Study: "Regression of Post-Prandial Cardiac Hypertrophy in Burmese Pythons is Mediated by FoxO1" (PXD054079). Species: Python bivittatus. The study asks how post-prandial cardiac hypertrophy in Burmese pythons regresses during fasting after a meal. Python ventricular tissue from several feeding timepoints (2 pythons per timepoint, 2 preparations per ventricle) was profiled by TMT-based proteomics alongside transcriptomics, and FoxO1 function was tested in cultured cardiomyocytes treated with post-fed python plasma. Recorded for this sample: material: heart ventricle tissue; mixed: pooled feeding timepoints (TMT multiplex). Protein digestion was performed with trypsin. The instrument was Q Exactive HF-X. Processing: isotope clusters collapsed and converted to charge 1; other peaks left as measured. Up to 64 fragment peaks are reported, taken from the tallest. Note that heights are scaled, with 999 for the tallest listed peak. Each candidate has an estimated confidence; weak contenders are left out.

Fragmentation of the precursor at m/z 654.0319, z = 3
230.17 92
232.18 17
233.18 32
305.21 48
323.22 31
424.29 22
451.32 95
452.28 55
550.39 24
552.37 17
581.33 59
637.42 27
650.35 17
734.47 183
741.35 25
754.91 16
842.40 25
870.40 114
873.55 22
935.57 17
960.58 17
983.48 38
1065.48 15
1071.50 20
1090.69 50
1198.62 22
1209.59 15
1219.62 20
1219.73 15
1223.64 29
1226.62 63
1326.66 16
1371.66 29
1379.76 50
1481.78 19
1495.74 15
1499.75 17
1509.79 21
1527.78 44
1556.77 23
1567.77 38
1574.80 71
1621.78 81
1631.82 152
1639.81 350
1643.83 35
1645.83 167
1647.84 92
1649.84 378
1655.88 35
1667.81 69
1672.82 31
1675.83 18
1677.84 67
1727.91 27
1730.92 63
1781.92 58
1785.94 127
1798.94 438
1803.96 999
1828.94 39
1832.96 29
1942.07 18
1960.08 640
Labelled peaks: y1 (451.32) | y2 (550.39) | y3 (637.42) | y4 (734.47) | y7 (1090.69) | y8 (1219.73) | y9 (1379.76) | y10²⁺ (754.91) | b1 (452.28) | b2 (581.33) | b3 (741.35) | b4 (870.40) | b5 (983.48) | b7 (1226.62) | y5-NH3 (873.55) | y6-NH3 (960.58) | b7-NH3 (1209.59) | a1 (424.29) | a4 (842.40) | a7 (1198.62) | p (1960.08) | intact tag (305.21)
Candidate peptides:
* (+304.21)-FEC(+57.02)EISRPSVK(+304.21) (almost certain, 99%)
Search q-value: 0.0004
From protein: Titin (TTN, A0A9F5I8Y1)
Neutral mass: 1959.074 Da
Order taken from the database: S6-R7